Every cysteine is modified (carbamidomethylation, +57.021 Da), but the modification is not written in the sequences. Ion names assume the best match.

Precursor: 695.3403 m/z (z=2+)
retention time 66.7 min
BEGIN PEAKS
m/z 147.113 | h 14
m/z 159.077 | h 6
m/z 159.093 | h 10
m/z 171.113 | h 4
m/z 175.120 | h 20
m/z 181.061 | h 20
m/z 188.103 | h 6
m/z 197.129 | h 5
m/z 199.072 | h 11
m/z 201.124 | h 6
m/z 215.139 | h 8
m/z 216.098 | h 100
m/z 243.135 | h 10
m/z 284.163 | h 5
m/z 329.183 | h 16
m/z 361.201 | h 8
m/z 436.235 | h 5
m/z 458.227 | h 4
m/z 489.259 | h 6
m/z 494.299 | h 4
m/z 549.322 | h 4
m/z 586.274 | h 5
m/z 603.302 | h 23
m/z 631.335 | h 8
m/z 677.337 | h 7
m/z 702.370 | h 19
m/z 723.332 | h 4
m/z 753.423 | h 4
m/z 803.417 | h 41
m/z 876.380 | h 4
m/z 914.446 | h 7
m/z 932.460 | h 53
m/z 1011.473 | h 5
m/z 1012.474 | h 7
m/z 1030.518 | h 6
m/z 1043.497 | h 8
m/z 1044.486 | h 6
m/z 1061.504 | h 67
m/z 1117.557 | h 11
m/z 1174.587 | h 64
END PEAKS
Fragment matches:
175.12,y1
361.20,y2
489.26,y3
603.30,y4
702.37,y5
803.42,y6
932.46,y7
1061.50,y8
1174.59,y9
216.10,b2
329.18,b3
458.23,b4
586.27,y4-17
914.45,y7-18
1043.50,y8-18
1044.49,y8-17
199.07,b2-17
1011.47,b9-18
188.10,a2
201.12,int TV
215.14,int LE-28
243.14,int LE
159.09,immonium W
Proposed sequence: SQLEETVNQWR - very strong
Molecular formula: C59H92N18O21; Calculated mass: 1388.6684 Da; Backbone bonds with an ion: 9 of 10; Neutral mass: 1388.666 Da; Residues whose order the peaks leave open: S1-Q2

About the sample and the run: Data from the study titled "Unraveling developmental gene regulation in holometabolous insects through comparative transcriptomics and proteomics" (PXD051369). Sample species: Bombyx mori. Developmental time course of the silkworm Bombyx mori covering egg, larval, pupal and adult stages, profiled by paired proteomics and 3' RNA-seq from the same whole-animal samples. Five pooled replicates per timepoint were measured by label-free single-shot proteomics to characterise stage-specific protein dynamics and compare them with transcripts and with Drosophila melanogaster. Cleavage enzyme: trypsin. How were the spectra acquired? On Orbitrap Exploris 480, using HCD.